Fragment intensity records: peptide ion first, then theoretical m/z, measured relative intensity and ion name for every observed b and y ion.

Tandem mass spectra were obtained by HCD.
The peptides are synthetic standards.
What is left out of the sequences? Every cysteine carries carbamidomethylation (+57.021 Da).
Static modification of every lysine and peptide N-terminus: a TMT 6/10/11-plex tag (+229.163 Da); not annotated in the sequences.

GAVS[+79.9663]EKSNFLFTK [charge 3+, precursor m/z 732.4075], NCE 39
<pre>
120.081 21% (imm. F)
287.192 32% (b1)
358.229 53% (b2)
376.276 100% (y1)
457.297 45% (b3)
477.323 74% (y2)
555.802 5% (b6++)
624.392 91% (y3)
721.942 34% (y8++)
729.873 7% (b9++)
786.464 27% (y9++)
884.544 23% (y5)
998.587 13% (y6)
1085.619 17% (y7)
</pre>

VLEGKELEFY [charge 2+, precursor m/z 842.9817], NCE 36
<pre>
182.081 2% (y1)
329.150 4% (y2)
329.239 51% (b1)
442.323 26% (b2)
493.326 9% (b5++)
557.847 58% (b6++)
571.365 32% (b3)
614.389 36% (b7++)
628.387 9% (b4)
678.911 100% (b8++)
752.445 27% (b9++)
985.645 2% (b5)
1057.577 4% (y6)
1114.598 23% (y7)
1227.771 2% (b7)
1243.641 14% (y8)
1356.725 28% (y9)
</pre>

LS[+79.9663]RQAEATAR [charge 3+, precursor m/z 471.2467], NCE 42
<pre>
175.119 100% (y1)
246.156 19% (y2)
343.254 18% (b1)
347.204 27% (y3)
418.241 76% (y4)
451.744 5% (y8++)
547.283 39% (y5)
618.321 45% (y6)
746.379 14% (y7)
</pre>

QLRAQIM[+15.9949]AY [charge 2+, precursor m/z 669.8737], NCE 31
<pre>
182.081 31% (y1)
253.118 27% (y2)
349.729 11% (b4++)
358.229 23% (b1)
400.154 15% (y3)
413.758 35% (b5++)
470.301 48% (b6++)
471.313 15% (b2)
543.818 100% (b7++)
579.337 62% (b8++)
627.414 12% (b3)
698.451 11% (b4)
826.510 20% (b5)
939.594 39% (b6)
981.519 12% (y8)
1086.629 9% (b7)
</pre>

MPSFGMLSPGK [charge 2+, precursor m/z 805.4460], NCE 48
<pre>
361.211 100% (b1)
376.276 45% (y1)
433.297 21% (y2)
458.263 7% (b2)
530.350 94% (y3)
545.295 14% (b3)
617.382 33% (y4)
692.364 9% (b4)
730.466 6% (y5)
749.385 22% (b5)
861.507 2% (y6)
880.426 11% (b6)
918.528 2% (y7)
993.510 2% (b7)
1249.681 1% (y10)
</pre>

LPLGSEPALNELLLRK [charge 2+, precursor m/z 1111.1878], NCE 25
<pre>
343.254 68% (b1)
376.276 8% (y1)
532.377 3% (y2)
553.391 7% (b3)
610.413 5% (b4)
645.461 3% (y3)
697.445 3% (b5)
698.448 7% (y10++)
826.487 27% (b6)
871.629 7% (y5)
923.540 13% (b7)
940.064 100% (y15++)
994.577 2% (b8)
1114.715 3% (y7)
1350.747 5% (b11)
1395.889 22% (y10)
1524.931 3% (y11)
1611.963 2% (y12)
1668.985 4% (y13)
1879.121 26% (y15)
</pre>

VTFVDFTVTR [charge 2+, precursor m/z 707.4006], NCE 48
<pre>
175.119 100% (y1)
276.167 27% (y2)
329.239 69% (b1)
375.235 15% (y3)
430.286 56% (b2)
476.283 9% (y4)
577.355 60% (b3)
623.351 77% (y5)
676.423 22% (b4)
738.378 6% (y6)
791.450 91% (b5)
837.446 3% (y7)
938.518 8% (b6)
984.515 4% (y8)
1039.566 2% (b7)
1085.563 7% (y9)
</pre>

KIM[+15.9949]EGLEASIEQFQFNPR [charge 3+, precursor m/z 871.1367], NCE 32
<pre>
175.119 8% (y1)
272.172 46% (y2)
294.218 11% (b1++)
350.760 13% (b2++)
386.215 21% (y3)
424.277 8% (b3++)
468.738 2% (y7++)
488.799 18% (b4++)
517.309 25% (b5++)
533.283 28% (y4)
573.852 36% (b6++)
587.428 9% (b1)
589.801 1% (y9++)
638.373 74% (b7++)
661.342 34% (y5)
673.891 56% (b8++)
700.512 6% (b2)
717.407 67% (b9++)
773.949 16% (b10++)
808.410 53% (y6)
818.410 1% (y14++)
838.471 41% (b11++)
902.500 25% (b12++)
936.469 62% (y7)
976.034 10% (b13++)
1033.612 3% (b5)
1040.063 9% (b14++)
1065.511 100% (y8)
1113.598 5% (b15++)
1146.696 4% (b6)
1170.619 9% (b16++)
1178.595 38% (y9)
1219.146 4% (b17++)
1265.627 62% (y10)
1275.738 5% (b7)
1336.664 50% (y11)
1346.775 4% (b8)
1433.807 3% (b9)
1465.707 28% (y12)
1546.891 2% (b10)
1578.791 5% (y13)
1635.812 14% (y14)
1675.934 2% (b11)
1764.855 4% (y15)
1911.891 1% (y16)
</pre>

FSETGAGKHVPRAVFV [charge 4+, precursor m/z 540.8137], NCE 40
<pre>
118.086 11% (y1)
265.155 10% (y2)
377.239 27% (b1)
458.591 18% (b9+++)
464.271 42% (b2)
491.614 4% (b10+++)
566.328 4% (y14+++)
575.998 18% (b12+++)
591.361 5% (y5)
593.313 53% (b3)
599.677 9% (b13+++)
618.853 80% (b8++)
632.700 13% (b14+++)
641.403 4% (y9++)
669.914 17% (y10++)
681.723 2% (b15+++)
687.383 17% (b9++)
688.414 100% (y6)
694.361 9% (b4)
705.433 11% (y11++)
733.943 19% (y12++)
736.917 7% (b10++)
751.382 22% (b5)
784.467 6% (y13++)
787.482 14% (y7)
822.419 5% (b6)
879.441 3% (b7)
892.504 2% (y15++)
924.541 8% (y8)
</pre>

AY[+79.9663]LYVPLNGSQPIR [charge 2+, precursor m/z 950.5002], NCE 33
<pre>
175.119 19% (y1)
301.207 23% (b1)
385.256 20% (y3)
513.314 5% (y4)
544.237 16% (b2)
600.346 3% (y5)
657.321 19% (b3)
771.411 7% (y7)
820.384 42% (b4)
884.495 3% (y8)
919.453 95% (b5)
981.548 100% (y9)
1080.616 16% (y10)
1129.590 4% (b7)
1243.679 16% (y11)
1300.654 2% (b9)
1356.763 8% (y12)
1515.745 3% (b11)
1599.793 4% (y13)
</pre>

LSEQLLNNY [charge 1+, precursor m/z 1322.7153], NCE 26
<pre>
343.254 10% (b1)
430.286 7% (b2)
523.251 1% (y4)
559.329 23% (b3)
636.335 1% (y5)
687.387 51% (b4)
764.394 2% (y6)
800.472 89% (b5)
913.556 100% (b6)
980.468 2% (y8)
1027.599 58% (b7)
1141.641 49% (b8)
</pre>

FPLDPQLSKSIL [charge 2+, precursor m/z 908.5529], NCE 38
<pre>
377.239 100% (b1)
445.300 2% (y6++)
474.291 6% (b2)
557.855 4% (y8++)
587.375 8% (b3)
689.476 9% (y4)
702.402 99% (b4)
720.437 4% (y11++)
742.948 7% (b9++)
776.508 18% (y5)
786.464 11% (b10++)
843.006 5% (b11++)
889.592 10% (y6)
927.514 3% (b6)
1017.651 2% (y7)
1040.598 2% (b7)
1114.703 68% (y8)
1127.630 1% (b8)
1229.730 6% (y9)
1342.814 2% (y10)
1439.867 19% (y11)
</pre>

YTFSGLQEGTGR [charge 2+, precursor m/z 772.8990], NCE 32
<pre>
175.119 33% (y1)
390.210 100% (y4)
393.234 83% (b1)
494.281 50% (b2)
641.350 33% (b3)
728.382 33% (b4)
785.403 67% (b5)
817.416 17% (y8)
898.487 50% (b6)
904.448 33% (y9)
1026.546 33% (b7)
1051.517 33% (y10)
1152.564 67% (y11)
1155.588 33% (b8)
</pre>